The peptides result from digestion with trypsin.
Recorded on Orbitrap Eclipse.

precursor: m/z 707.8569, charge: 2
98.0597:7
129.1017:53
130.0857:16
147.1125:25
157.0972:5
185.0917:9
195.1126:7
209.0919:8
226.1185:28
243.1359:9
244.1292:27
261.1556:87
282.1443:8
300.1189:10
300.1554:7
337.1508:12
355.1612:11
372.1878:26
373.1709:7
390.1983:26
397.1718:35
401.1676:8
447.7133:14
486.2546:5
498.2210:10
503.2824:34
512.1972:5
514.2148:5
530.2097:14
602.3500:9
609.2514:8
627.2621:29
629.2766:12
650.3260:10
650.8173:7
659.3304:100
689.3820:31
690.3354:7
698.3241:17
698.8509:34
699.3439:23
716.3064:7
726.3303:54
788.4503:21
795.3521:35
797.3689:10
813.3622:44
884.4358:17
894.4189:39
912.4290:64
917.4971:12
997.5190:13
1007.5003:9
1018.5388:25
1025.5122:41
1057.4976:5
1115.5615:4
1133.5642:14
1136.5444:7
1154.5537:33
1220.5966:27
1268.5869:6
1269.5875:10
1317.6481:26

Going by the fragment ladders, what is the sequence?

The 2+ precursor at m/z 707.8569 corresponds to a neutral mass of 1413.699 Da.

The y ladder begins at 19.018 (water plus a proton) and is read from the C-terminus:
y1 147.1125: +128.0947 = K
y2 261.1556: +114.0431 = N
y3 390.1983: +129.0427 = E
y4 503.2824: +113.0841 = L/I
y5 602.3500: +99.0676 = V
y6 689.3820: +87.0320 = S
y7 788.4503: +99.0683 = V
y8 917.4971: +129.0468 = E
y9 1018.5388: +101.0417 = T
y10 1133.5642: +115.0254 = D
y11 1220.5966: +87.0324 = S
y12 1317.6481: +97.0515 = P
How far from the last y ion to MH+? 97.06 = P

b series (read from the N-terminus; start 1.007, a proton):
b2 195.1126: +194.1053 = possibly P + P
b3 282.1443: +87.0317 = S
b4 397.1718: +115.0275 = D
b5 498.2210: +101.0492 = T
b6 627.2621: +129.0411 = E
b7 726.3303: +99.0682 = V
b8 813.3622: +87.0319 = S
b9 912.4290: +99.0668 = V
b10 1025.5122: +113.0832 = L/I
b11 1154.5537: +129.0415 = E
What remains between the final b ion and the whole peptide (MH+, less water)? 242.14 = a gap consistent with E + L/I, or K + N

For the matched peptide, PPSDTEVSVLENK, the calculated mass is 1413.699 Da. Telling L from I takes more than these masses.

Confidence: near certain, 99%
Annotated peaks:
- y1 +K, 147.1125
- y2 +N, 261.1556
- y3 +E, 390.1983
- y4 +L, 503.2824
- y5 +V, 602.3500
- y6 +S, 689.3820
- y7 +V, 788.4503
- y8 +E, 917.4971
- y9 +T, 1018.5388
- y10 +D, 1133.5642
- y11 +S, 1220.5966
- y12 +P, 1317.6481
- y12²⁺, 659.3304
- b2 +PP, 195.1126
- b3 +S, 282.1443
- b4 +D, 397.1718
- b5 +T, 498.2210
- b6 +E, 627.2621
- b7 +V, 726.3303
- b8 +S, 813.3622
- b9 +V, 912.4290
- b10 +L, 1025.5122
- b11 +E, 1154.5537
- y1-H2O, 129.1017
- y1-NH3, 130.0857
- y2-NH3, 244.1292
- y3-H2O, 372.1878
- y3-NH3, 373.1709
- y4-NH3, 486.2546
- y10-H2O, 1115.5615
- y12-H2O²⁺, 650.3260
- y12-NH3²⁺, 650.8173
- b6-H2O, 609.2514
- b8-H2O, 795.3521
- b9-H2O, 894.4189
- b10-H2O, 1007.5003
- b11-H2O, 1136.5444
- a9, 884.4358
- a10, 997.5190
- precursor-H2O²⁺, 698.8509
- precursor-NH3²⁺, 699.3439
- internal PS-CO, 157.0972
- internal PS, 185.0917
- internal LE, 243.1359
- internal PSD, 300.1189
- internal PSDT, 401.1676
- internal PSDTE, 530.2097
- internal PSDTEV, 629.2766